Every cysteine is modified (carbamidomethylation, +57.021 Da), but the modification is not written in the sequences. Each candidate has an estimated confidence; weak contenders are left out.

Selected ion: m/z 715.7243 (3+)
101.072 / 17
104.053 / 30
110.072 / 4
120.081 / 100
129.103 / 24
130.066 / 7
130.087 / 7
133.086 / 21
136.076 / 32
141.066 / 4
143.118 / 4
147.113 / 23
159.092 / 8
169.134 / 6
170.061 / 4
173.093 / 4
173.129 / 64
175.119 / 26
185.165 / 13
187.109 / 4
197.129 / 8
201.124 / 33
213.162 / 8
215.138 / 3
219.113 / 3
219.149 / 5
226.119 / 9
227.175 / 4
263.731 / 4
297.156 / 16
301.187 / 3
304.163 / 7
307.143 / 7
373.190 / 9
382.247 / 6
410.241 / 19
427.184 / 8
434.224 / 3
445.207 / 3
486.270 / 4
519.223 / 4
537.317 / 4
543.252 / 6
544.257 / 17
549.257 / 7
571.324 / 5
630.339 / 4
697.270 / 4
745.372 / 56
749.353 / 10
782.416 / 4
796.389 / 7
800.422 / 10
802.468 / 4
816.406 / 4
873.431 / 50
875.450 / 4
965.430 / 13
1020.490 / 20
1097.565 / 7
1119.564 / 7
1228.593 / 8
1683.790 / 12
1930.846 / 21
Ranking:
#1 FATALPQAIIVFGAPVDDTAK, very high
Chemical formula: C100H157N23O29 | Calculated mass: 2144.1518 Da | Mass error: -0.3 ppm | Share of listed intensity explained: 57% | Bonds covered: 10 of 20 | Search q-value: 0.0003 | Measured neutral mass: 2144.151 Da
Peaks accounted for:
120.081 imm F
745.372 y7
873.431 y9
201.124 y2-NH3
129.103 y1-H2O
147.113 y1
1020.490 y10
410.241 internal ALPQ
101.072 imm Q
297.156 internal PQA
185.165 internal IV-CO
800.422 b8
373.190 y7(2+)
226.119 internal PQ
427.184 internal PVDD
213.162 internal IV
197.129 internal PV
1119.564 y11
304.163 internal VFG
549.257 y5
130.087 y1-NH3
169.134 internal PV-CO
486.270 b5-H2O
782.416 b8-H2O
816.406 y8
173.093 internal AT
227.175 internal II
219.113 b2
301.187 y3-H2O
434.224 y4

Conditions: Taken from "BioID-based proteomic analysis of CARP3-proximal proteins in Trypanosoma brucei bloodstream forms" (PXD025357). Taxon: Trypanosoma brucei. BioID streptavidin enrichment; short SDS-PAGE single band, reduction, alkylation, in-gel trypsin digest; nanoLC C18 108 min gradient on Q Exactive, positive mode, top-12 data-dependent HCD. The sample: material: cells; time: bloodstream form. The digestion used trypsin. The instrument was Q Exactive. Multiply charged fragments may be listed at their singly charged m/z, since the data were charge-deconvoluted.